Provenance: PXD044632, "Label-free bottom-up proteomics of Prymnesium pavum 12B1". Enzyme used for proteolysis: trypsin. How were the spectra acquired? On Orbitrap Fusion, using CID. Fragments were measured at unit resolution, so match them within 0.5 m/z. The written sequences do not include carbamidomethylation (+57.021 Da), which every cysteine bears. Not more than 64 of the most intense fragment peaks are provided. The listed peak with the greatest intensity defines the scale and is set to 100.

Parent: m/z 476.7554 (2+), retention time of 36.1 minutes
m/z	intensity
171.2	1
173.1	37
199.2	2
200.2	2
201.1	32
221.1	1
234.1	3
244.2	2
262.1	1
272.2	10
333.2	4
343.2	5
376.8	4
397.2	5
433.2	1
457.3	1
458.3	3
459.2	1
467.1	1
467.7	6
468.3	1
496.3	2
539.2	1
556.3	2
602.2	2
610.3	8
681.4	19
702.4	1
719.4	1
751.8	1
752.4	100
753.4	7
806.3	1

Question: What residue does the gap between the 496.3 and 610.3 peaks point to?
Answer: Spacing 114.0 -> asparagine (N), residue mass 114.0.

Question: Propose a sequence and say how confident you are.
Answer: {"SLAANVYSK": "very high"}

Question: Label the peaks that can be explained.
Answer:
  173.1 a2
  201.1 b2
  234.1 y2
  244.2 a3
  272.2 b3
  343.2 b4
  376.8 y7^2
  397.2 y3
  457.3 b5
  467.7 p-H2O^2
  496.3 y4
  556.3 b6
  610.3 y5
  681.4 y6
  719.4 b7
  752.4 y7
  753.4 y7 M+1

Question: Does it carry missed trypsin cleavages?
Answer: No missed sites.